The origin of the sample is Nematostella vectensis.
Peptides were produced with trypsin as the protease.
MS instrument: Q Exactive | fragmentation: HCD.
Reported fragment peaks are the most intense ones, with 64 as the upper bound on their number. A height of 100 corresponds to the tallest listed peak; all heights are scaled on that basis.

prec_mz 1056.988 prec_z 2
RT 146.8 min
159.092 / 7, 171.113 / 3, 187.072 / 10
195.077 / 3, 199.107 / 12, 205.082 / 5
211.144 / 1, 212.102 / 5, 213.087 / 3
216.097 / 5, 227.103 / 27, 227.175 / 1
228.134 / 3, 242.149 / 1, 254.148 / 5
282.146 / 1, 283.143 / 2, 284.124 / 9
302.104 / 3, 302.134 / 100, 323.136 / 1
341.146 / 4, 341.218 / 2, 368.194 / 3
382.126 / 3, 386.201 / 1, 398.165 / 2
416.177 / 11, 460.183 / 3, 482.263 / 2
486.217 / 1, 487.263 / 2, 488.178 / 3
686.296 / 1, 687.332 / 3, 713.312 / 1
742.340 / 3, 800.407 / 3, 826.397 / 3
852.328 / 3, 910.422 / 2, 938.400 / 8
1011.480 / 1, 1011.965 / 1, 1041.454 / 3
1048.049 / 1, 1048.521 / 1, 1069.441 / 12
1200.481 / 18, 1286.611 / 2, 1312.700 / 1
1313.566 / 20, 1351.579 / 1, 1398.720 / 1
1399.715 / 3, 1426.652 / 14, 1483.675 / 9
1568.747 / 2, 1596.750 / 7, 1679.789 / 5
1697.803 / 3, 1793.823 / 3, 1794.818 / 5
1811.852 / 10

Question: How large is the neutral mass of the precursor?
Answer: 2111.961 Da, from (m/z − 1.00728) × 2.

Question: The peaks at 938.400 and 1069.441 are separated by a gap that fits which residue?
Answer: The gap is 131.041, which matches methionine (M), residue mass 131.040.

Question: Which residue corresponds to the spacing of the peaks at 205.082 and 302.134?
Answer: The separation is 97.052, consistent with proline (P) at residue mass 97.053.

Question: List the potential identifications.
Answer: DEGWLAEHMMILGLTNPEG (prob. 99%)

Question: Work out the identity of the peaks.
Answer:
y2: 205.082
y3: 302.134
y4: 416.177
y7: 687.332
y8: 800.407
b4: 488.178
b8: 938.400
b9: 1069.441
b10: 1200.481
b11: 1313.566
b12: 1426.652
b13: 1483.675
b13²⁺: 742.340
b14: 1596.750
b15: 1697.803
b16: 1811.852
y2-H2O: 187.072
y3-H2O: 284.124
y4-H2O: 398.165
b15-H2O: 1679.789
b16-H2O: 1793.823
b16-NH3: 1794.818
a4: 460.183
int(LG): 171.113
int(PE-CO): 199.107
int(NP): 212.102
int(TN): 216.097
int(PE): 227.103
int(IL): 227.175
int(NPE-H2O): 323.136
int(NPE): 341.146
int(GLTN): 386.201
imm(W): 159.092

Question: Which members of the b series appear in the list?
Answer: b4, b8, b9, b10, b11, b12, b13, b14, b15 and b16.

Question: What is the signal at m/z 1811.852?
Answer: Ion b16 is the peak at m/z 1811.852: the first 16 residues (DEGWLAEHMMILGLTN), charge 1+.